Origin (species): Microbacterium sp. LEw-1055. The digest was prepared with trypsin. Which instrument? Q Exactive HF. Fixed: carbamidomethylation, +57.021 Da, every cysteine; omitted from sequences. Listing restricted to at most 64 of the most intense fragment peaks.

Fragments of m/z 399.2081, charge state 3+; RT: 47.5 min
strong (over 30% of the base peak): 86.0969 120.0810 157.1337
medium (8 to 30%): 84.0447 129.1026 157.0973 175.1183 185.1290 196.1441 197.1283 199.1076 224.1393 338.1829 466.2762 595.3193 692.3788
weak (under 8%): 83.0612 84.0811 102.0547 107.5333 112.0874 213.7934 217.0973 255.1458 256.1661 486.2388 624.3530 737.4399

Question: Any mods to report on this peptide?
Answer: No, nothing to report.

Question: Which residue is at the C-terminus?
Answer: It is arginine (R).

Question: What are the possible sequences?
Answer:
* QLFDPEKYR | 0.99

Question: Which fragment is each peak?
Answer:
immonium E-H2O 84.0447
immonium K-NH3 84.0811
immonium L/I 86.0969
immonium E 102.0547
immonium R-NH3 112.0874
immonium F 120.0810
y1+ 175.1183
b2-H2O+ 224.1393
y2+ 338.1829
y3+ 466.2762
b4-H2O+ 486.2388
y4+ 595.3193
y5+ 692.3788

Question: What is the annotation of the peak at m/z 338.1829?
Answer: m/z: 338.1829 | Ion: y2+ | Description: the last 2 residues (YR), charge 1+

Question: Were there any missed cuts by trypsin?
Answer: 1, C-terminal to K7.

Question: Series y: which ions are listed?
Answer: y1, y2, y3, y4 and y5.

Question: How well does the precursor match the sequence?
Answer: The calculated value is m/z 399.2084, and the resulting error is -0.7 ppm.